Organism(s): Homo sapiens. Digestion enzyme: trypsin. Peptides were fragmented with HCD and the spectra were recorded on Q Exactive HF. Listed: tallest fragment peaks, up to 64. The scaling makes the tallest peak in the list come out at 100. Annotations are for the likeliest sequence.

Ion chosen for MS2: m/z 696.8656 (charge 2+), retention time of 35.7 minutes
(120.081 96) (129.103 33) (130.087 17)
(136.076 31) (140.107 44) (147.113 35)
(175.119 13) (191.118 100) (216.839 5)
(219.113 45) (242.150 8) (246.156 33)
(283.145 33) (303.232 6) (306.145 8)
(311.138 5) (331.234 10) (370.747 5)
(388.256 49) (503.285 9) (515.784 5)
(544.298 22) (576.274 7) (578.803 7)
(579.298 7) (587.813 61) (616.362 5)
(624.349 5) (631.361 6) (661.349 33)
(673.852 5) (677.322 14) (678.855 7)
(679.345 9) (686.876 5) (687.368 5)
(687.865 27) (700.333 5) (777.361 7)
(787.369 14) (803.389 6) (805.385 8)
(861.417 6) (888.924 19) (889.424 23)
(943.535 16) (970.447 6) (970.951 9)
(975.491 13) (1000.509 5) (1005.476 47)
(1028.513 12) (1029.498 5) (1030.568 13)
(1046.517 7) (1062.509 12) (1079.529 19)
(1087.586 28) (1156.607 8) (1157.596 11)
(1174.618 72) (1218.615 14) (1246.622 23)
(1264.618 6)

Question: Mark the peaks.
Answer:
191.118	a2
120.081	imm F
1174.618	y11
587.813	y11++
388.256	y3
1005.476	b10
219.113	b2
147.113	y1
129.103	y1-H2O
661.349	y12++
1087.586	y10
687.865	precursor-H2O++
1246.622	b12
544.298	y10++
130.087	y1-NH3
943.535	y8
1030.568	y9
1157.596	y11-NH3
331.234	y2
503.285	y4
1156.607	y11-H2O
306.145	b3
242.150	internal-GK[+56.0262]
579.298	y11-NH3++
578.803	y11-H2O++
777.361	b8
515.784	y9++
616.362	y5

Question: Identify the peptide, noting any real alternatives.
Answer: {"AFSGSGNRLDGK[+56.0262]K": 0.90}

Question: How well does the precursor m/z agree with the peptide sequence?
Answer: The m/z should be 696.8651 in theory, so the error is +0.7 ppm.

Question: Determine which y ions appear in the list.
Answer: y1, y2, y3, y4, y5, y8, y9, y10, y11 and y12.

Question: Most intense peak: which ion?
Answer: The peak at m/z 191.118 is the ion a2, which here means the first 2 residues (AF), charge 1+, minus CO.